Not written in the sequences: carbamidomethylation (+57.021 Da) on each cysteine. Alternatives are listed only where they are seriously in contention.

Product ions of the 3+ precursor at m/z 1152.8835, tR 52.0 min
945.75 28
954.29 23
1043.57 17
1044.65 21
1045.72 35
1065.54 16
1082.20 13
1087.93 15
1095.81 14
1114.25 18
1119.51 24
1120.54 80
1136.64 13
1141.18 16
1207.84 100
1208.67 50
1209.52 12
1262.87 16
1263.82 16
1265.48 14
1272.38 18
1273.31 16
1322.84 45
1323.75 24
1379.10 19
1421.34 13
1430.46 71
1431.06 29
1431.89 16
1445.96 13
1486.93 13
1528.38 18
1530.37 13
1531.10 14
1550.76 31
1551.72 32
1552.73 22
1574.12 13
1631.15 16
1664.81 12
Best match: VPNSSLSQTEPQVSNSHNPTSAEEQQLYWAK
ID confidence: 90%
Other contenders: none
PTMs: none | Monoisotopic mass: 3455.6230 Da | Precursor mass error: +1.7 ppm | Bond coverage: 14 of 30 | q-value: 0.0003 | Species: Mus musculus | Observed mass: 3455.629 Da | Residues whose order the peaks leave open: V1-P2, S7-Q8, P11-V13, S14-H17, P19-S21, A22-E23, E24-L27, Y28-K31
Assignments:
mz,ion
954.29,b18^2
1043.57,b10
1045.72,y18^2
1065.54,y8
1207.84,y21^2
1265.48,y10
1272.38,y22^2
1322.84,y23^2
1421.34,y25-H2O^2
1430.46,y25^2
1445.96,b27^2
1486.93,y26^2
1530.37,y27^2
1550.76,y13
1574.12,y28^2
1631.15,y29^2
1664.81,y14

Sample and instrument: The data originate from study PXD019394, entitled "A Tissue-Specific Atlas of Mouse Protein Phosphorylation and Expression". The biological material was derived from Mus musculus. Recorded for this sample: run type: fraction series; material: brain; extract: whole proteome, in-gel tryptic digest; fraction: 1. Protease: trypsin. The instrument in this experiment was LTQ Orbitrap; ions were fragmented by CID. MS2 resolution: low (0.5 m/z tolerance).